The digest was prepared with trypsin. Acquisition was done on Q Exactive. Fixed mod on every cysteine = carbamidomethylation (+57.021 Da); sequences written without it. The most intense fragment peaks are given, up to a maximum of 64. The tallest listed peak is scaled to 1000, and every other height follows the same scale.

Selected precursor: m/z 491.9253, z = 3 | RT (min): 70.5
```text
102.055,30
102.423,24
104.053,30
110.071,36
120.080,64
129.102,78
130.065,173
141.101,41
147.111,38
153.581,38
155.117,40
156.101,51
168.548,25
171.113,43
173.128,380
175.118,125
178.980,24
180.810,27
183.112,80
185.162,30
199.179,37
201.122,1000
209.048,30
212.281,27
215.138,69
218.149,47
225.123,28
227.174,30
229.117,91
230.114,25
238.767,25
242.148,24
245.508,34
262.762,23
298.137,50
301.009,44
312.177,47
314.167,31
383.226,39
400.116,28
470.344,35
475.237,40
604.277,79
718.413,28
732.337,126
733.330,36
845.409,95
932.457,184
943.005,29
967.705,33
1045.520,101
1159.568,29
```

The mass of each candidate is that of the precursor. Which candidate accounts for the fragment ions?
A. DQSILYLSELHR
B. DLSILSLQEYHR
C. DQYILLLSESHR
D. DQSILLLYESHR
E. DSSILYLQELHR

It is B, DLSILSLQEYHR. b and y ions matched to peaks: 2 for A, 7 for B, 2 for C, 2 for D and 2 for E.

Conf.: confident, 99%
What each peak is:
102.055 → immonium E
110.071 → immonium H
175.118 → y1
199.179 → internal IL-CO
201.122 → a2
227.174 → internal IL
229.117 → b2
242.148 → internal LQ
298.137 → b3-H2O
312.177 → y2
475.237 → y3
604.277 → y4
732.337 → y5
845.409 → y6
932.457 → y7
1045.520 → y8